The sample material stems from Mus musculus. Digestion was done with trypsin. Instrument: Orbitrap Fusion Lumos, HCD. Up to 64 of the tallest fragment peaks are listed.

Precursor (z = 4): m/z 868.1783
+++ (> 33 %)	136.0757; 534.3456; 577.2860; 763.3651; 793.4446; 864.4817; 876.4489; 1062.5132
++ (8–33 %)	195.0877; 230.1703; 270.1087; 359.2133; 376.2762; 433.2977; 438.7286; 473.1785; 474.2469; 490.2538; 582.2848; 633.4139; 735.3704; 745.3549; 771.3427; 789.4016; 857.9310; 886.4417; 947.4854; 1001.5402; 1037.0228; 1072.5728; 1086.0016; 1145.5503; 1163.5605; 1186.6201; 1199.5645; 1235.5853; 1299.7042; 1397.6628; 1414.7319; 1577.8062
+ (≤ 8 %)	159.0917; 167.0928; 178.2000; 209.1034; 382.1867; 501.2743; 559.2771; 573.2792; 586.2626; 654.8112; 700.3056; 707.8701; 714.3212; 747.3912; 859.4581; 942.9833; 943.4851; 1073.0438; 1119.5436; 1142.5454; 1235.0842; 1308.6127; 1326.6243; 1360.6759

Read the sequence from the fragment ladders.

The precursor at m/z 868.1783 with charge 4+ has a neutral mass of 3468.684 Da.

y ions, from the C-terminus, starting at water plus a proton (19.018):
y1 376.2762: +357.2584 = K(+229.16)
y2 433.2977: +57.0215 = G
y3 534.3456: +101.0479 = T
y4 633.4139: +99.0683 = V
y5 793.4446: +160.0307 = C(+57.02)
y6 864.4817: +71.0371 = A
y7 1001.5402: +137.0585 = H
y8 1072.5728: +71.0326 = A
y9 1186.6201: +114.0473 = N
y10 1299.7042: +113.0841 = L/I
y11 1414.7319: +115.0277 = D
y12 1577.8062: +163.0743 = Y
Last y -> MH+ (whole peptide): 1891.89 = an unresolved gap

b ladder, read from the N-terminal end, beginning with a proton (1.007):
b1 359.2133: +358.2060 = E with the terminal +229.16
b2 490.2538: +131.0405 = M
b3 577.2860: +87.0322 = S
b4 763.3651: +186.0791 = W
b5 876.4489: +113.0838 = L/I
b6 947.4854: +71.0365 = A
b7 1062.5132: +115.0278 = D
b8 1163.5605: +101.0473 = T
b9 1326.6243: +163.0638 = Y
b10 1397.6628: +71.0385 = A

From b 1397.6628, y 1577.8062 and the neutral mass: 495.23 = an unresolved gap

So far the sequence reads [+229.1629]-EMSWLADTYA{495.23}YDLNAHAC[+57.0215]VTGK[+229.1629], with masses in place of the unread parts. Any L could be I.

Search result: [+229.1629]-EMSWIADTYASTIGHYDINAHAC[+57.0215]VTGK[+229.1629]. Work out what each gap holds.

STIGH accounts for the 495.23 gap (calc. 495.244).
The peptide's calculated mass is 3468.685 Da.

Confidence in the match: secure
Peak assignments:
136.08: immonium Y
159.09: immonium W
167.09: internal GH-CO
195.09: internal GH
209.10: internal AH
230.17: whole tag
359.21: b1
376.28: y1
433.30: y2
473.18: internal GHYD
490.25: b2
501.27: y7^2+
534.35: y3
559.28: b3-H2O
577.29: b3
633.41: y4
707.87: y11^2+
735.37: a4
745.35: b4-H2O
763.37: b4
789.40: y12^2+
793.44: y5
857.93: y13^2+
864.48: y6
876.45: b5
886.44: y14^2+
942.98: y15^2+
943.49: y15^2+ iso1
947.49: b6
1001.54: y7
1037.02: y17^2+
1062.51: b7
1072.57: y8
1086.00: b17^2+
1142.55: b18^2+
1145.55: b8-H2O
1163.56: b8
1186.62: y9
1199.56: b19^2+
1235.08: b20^2+
1235.59: b20^2+ iso1
1299.70: y10
1308.61: b9-H2O
1326.62: b9
1397.66: b10
1414.73: y11
1577.81: y12